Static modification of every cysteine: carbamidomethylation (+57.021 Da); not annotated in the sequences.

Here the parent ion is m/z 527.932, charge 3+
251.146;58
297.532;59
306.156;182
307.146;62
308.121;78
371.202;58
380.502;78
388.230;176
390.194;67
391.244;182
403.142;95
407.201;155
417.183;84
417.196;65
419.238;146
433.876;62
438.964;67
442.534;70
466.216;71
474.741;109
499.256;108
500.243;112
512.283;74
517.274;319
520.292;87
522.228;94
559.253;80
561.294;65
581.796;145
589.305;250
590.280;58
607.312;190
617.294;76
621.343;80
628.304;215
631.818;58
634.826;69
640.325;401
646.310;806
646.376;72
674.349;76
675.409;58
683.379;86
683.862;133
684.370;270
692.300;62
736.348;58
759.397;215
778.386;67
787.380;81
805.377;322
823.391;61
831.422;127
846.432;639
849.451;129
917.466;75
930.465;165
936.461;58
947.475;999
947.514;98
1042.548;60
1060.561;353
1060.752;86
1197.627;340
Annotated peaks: 306.156 (int(PAH)), 371.202 (y3-NH3), 388.230 (y3), 419.238 (int(PAHL)), 499.256 (y4-H2O), 500.243 (y4-NH3), 517.274 (y4), 522.228 (b5), 617.294 (b6-H2O), 628.304 (y5-H2O), 634.826 (y11++), 646.310 (y5), 674.349 (y12-H2O++), 736.348 (b7), 759.397 (y6), 805.377 (b8-H2O), 823.391 (b8), 846.432 (y7), 930.465 (y8-NH3), 936.461 (b9), 947.475 (y8), 1042.548 (y9-H2O), 1060.561 (y9), 1197.627 (y10)
Likeliest peptide: SEPAHLTSIEEVNR (almost certain, 99%)
Chemical formula: C66H108N20O25; Explained intensity: 58%; Cleavages seen: 9 of 13; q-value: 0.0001; Neutral mass: 1580.774 Da

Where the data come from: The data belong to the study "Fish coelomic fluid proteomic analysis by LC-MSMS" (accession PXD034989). The digestion used trypsin. Source instrument: timsTOF Pro.